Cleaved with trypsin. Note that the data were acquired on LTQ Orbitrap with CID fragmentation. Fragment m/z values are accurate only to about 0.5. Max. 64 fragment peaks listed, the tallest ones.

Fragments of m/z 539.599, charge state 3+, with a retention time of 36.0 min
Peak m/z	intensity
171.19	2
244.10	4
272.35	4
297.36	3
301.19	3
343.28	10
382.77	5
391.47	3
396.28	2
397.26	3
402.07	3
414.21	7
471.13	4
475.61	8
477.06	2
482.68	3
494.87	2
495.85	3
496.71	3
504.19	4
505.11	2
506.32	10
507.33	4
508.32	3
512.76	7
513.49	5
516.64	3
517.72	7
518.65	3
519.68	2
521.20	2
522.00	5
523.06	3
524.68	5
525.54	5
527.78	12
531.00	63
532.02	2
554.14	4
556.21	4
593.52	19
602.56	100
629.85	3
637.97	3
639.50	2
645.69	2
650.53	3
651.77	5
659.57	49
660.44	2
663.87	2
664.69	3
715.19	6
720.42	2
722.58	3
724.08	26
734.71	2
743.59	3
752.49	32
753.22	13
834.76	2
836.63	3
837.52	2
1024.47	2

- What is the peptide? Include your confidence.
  {"LGENPNRGGESYAPR": 0.99}

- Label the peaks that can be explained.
  171.19 is b2; 343.28 is y3; 391.47 is b7^2; 397.26 is b4-NH3; 414.21 is b4; 506.32 is y4; 507.33 is y4+i; 512.76 is b10^2; 593.52 is y5 or y11-H2O^2; 602.56 is y11^2; 637.97 is b12^2; 659.57 is y12^2; 724.08 is y13^2; 752.49 is y14^2; 1024.47 is b10

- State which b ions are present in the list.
  b2, b4, b7, b10 and b12.

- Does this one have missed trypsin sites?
  Cleavage was missed after R7, for a total of 1.

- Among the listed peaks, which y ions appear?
  y3, y4, y11, y12, y13 and y14.

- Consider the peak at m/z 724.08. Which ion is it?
  The signal at m/z 724.08 is annotated y13^2: the last 13 residues (ENPNRGGESYAPR), charge 2+.